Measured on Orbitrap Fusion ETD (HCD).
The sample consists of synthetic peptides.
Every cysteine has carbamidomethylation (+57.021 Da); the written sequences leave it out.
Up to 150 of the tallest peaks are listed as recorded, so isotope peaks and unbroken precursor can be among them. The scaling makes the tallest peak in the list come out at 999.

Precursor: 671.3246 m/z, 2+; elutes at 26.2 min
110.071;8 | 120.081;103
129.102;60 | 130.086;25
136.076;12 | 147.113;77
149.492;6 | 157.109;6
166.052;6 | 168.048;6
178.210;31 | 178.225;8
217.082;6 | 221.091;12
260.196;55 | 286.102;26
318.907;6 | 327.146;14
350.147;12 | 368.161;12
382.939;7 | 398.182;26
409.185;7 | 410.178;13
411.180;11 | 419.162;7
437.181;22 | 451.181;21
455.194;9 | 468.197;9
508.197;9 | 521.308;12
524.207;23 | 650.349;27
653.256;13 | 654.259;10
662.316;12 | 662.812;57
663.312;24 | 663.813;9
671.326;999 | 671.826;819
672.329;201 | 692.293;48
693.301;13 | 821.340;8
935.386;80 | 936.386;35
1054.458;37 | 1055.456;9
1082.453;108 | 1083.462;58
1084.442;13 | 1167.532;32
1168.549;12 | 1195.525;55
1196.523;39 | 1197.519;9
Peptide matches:
1. RQYEDEGGFLK (good)
PTMs: none | Elemental formula: C59H88N16O20 | Calculated mass: 1340.6361 Da | Error: -1.1 ppm | Explained intensity: 89% | Backbone bonds with an ion: 5 of 10
Annotation:
p++	671.326
p++ M+1	671.826
p++ M+2	672.329
b(9)	1082.453
immonium F	120.081
b(8)	935.386
y(1)	147.113
y(1)-H2O	129.102
b(9) M+1	1083.462
p-NH3++	662.812
y(2)	260.196
b(10)	1195.525
b(5)	692.293
b(10) M+1	1196.523
a(9)	1054.458
b(8) M+1	936.386
y(10)-H2O	1167.532
y(6)	650.349
y(1)-NH3	130.086
p-NH3++ M+1	663.312
b(5) M+1	693.301
y(5)	521.308
p-H2O++	662.316
immonium Y	136.076
p-NH3++ M+2	663.813
a(9) M+1	1055.456
b(10) M+2	1197.519
b(8)++	468.197
b(6)	821.340